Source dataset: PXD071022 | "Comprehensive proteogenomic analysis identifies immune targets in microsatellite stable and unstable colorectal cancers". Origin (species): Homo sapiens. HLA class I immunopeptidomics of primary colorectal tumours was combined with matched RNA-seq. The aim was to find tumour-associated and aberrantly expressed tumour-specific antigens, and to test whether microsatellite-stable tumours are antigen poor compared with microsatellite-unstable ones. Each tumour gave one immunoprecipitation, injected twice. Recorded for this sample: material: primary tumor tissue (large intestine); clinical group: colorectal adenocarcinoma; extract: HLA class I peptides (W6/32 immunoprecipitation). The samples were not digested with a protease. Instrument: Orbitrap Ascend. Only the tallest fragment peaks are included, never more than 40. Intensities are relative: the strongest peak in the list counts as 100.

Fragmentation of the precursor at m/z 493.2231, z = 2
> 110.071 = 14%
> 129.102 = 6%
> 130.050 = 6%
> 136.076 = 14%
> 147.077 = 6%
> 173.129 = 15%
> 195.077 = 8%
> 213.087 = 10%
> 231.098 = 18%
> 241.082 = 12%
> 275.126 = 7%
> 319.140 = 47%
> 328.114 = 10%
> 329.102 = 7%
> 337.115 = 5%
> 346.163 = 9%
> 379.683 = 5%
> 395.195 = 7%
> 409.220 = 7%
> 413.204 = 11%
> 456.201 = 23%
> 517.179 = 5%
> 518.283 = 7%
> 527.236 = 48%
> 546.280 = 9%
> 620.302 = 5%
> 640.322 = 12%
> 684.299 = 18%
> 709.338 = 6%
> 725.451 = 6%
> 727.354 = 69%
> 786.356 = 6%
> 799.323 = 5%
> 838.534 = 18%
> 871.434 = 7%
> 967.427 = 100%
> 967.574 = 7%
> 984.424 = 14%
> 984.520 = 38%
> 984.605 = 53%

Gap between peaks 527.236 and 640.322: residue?
The difference is 113.086, which corresponds to leucine or isoleucine (L/I), residue mass 113.084.

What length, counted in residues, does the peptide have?
The peptide is 8 residues long.

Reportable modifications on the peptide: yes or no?
No modification to report.

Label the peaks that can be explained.
y2	319.140
y3	456.201
y4	527.236
y5	640.322
y6	727.354
y6-H2O	709.338
b2-H2O	241.082
b3-H2O	328.114
b7-H2O	786.356
a2	231.098
internal-HH	275.126
internal-AHH	346.163
internal-SIAH	409.220
immonium H	110.071
immonium Y	136.076

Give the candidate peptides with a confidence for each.
1. EESIAHHY (prob. 99%)

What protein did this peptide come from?
NADPH-dependent 3-demethoxyubiquinone 3-hydroxylase, mitochondrial (COQ7, Q99807), residues 142 to 149.